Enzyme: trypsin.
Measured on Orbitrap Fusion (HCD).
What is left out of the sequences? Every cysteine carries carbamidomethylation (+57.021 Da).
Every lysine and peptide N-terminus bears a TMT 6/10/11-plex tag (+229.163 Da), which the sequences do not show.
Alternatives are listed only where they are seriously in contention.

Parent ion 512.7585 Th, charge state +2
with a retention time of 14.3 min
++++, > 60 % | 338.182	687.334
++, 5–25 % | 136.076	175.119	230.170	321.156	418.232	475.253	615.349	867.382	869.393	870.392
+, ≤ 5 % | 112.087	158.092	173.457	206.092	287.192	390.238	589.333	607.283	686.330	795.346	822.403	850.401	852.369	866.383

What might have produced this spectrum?
GMGPDYR
Confidence: 0.95

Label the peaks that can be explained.
R-NH3 immonium 112.09, Y immonium 136.08, y1-NH3+ 158.09, y1+ 175.12, intact tag 230.17, b1+ 287.19, y2-NH3+ 321.16, y2+ 338.18, a2+ 390.24, b2+ 418.23, b3+ 475.25, y5+ 607.28, b5+ 687.33, a6+ 822.40, b6+ 850.40

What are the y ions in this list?
y1, y2 and y5.